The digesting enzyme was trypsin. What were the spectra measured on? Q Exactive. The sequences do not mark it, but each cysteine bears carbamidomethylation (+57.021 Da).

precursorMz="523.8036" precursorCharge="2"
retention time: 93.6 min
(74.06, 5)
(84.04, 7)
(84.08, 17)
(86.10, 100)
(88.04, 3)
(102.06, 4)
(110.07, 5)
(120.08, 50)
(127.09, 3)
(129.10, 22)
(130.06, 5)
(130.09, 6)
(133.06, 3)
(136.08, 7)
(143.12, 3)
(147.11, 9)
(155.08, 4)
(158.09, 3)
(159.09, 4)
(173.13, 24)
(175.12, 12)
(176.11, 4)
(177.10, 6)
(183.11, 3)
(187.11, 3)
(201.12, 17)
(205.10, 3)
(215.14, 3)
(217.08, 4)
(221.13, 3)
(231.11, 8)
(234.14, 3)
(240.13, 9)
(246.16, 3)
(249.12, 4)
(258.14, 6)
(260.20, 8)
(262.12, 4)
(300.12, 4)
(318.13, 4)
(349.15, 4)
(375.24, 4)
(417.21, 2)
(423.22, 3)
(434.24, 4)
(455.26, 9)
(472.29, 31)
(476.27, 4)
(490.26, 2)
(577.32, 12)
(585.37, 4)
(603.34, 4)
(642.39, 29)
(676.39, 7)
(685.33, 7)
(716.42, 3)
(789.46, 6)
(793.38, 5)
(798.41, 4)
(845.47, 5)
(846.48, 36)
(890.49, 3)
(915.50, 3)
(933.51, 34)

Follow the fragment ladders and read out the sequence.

With a charge of 2+, the precursor at m/z 523.8036 amounts to 1045.593 Da as a neutral molecule.

With water plus a proton (19.018) as the starting point, the y ladder from the C-terminus reads:
y1 175.12: +156.10 = R
y ion 472.29: +297.17 = residues left unassigned
y ion 585.37: +113.08 = L/I
y ion 642.39: +57.02 = G
y ion 789.46: +147.07 = F
y ion 846.48: +57.02 = G
y ion 933.51: +87.03 = S
Beyond the last y ion, up to the whole peptide (MH+): 113.09 = L/I

b ladder as read from the N-terminus, with a proton (1.007) as the base:
b2 201.12: +200.11 = perhaps L/I + S, or T + V (order unknown)
b3 258.14: +57.02 = G

Reading, N- to C-terminus: LSGFGL[297.17]R (unresolved stretches are given as masses). L = Leu or Ile.

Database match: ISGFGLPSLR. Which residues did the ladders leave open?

297.17 = PSL (calculated 297.169)
Calculated mass 1045.592 Da; observed 1045.593 Da.

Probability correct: 0.99
Annotation: 86.10 is immonium L/I | 120.08 is immonium F | 158.09 is y1-NH3+ | 173.13 is a2+ | 175.12 is y1+ | 177.10 is int(GF-CO) | 183.11 is b2-H2O+ | 201.12 is b2+ | 205.10 is int(GF) | 240.13 is b3-H2O+ | 258.14 is b3+ | 262.12 is int(GFG) | 349.15 is int(SGFG) | 455.26 is y4-NH3+ | 472.29 is y4+ | 585.37 is y5+ | 642.39 is y6+ | 789.46 is y7+ | 846.48 is y8+ | 915.50 is y9-H2O+ | 933.51 is y9+